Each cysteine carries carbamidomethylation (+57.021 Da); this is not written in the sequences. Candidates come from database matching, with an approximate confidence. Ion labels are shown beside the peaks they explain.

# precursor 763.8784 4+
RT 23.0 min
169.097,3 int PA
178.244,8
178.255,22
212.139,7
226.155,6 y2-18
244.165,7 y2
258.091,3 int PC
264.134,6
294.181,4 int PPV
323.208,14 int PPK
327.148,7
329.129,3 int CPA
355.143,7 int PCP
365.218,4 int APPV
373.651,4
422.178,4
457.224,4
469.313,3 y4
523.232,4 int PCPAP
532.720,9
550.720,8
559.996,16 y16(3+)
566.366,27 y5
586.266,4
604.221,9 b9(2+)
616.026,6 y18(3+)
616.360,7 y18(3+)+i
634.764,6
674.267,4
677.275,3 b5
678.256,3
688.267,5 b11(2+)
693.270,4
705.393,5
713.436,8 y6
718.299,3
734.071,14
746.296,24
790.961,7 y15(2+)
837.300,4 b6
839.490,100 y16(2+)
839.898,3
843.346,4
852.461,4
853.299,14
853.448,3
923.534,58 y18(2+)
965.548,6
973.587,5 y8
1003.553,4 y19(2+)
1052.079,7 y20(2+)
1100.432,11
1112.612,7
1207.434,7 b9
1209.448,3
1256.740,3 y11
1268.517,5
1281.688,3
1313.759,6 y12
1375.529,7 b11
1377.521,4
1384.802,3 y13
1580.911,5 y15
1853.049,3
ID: KCCVECP(+15.99)PCPAPPVAGPSVFLFPPKPK
Estimated probability: 0.35
Measured neutral mass: 3051.484 Da

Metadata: In terms of species, the sample is from Homo sapiens. Proteins were cut into peptides with trypsin. Spectra from Orbitrap Fusion Lumos, fragmentation method HCD.